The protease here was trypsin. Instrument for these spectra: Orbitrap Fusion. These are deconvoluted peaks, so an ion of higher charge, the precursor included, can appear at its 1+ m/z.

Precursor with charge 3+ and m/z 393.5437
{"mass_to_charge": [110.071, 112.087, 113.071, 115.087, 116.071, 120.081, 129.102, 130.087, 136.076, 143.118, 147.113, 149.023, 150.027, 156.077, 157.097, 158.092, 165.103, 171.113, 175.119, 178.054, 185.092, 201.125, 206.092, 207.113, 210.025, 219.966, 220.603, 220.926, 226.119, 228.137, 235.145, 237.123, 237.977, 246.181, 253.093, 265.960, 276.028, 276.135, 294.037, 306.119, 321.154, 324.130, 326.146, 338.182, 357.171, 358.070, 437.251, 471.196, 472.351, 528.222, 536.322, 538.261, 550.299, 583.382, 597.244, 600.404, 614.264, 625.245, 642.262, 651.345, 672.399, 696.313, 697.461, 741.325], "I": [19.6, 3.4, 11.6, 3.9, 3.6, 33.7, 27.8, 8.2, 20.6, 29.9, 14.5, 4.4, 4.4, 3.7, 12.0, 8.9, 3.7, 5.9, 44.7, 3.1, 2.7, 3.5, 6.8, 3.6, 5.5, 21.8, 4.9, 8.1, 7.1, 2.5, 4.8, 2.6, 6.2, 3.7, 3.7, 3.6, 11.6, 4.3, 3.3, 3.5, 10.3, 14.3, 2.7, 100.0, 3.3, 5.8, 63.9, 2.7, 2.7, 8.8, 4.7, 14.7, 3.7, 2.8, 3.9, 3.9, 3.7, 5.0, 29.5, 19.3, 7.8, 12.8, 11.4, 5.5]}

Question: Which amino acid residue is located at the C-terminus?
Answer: Arginine, written R.

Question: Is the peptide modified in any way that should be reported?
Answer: Nope.

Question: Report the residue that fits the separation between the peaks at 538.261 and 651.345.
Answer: The spacing comes out at 113.084. That corresponds to leucine or isoleucine (L/I), residue mass 113.084.

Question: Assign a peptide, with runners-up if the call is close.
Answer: AVNDKLSFER
Probability: 0.99
Other candidates: none in contention

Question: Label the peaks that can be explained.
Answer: y1 = 175.119; y3++ = 226.119; y4 = 538.261; y5 = 651.345; b2 = 171.113; y1-NH3 = 158.092; a2 = 143.118; immonium R-NH3 = 112.087; immonium F = 120.081

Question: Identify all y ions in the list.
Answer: y1, y3, y4 and y5.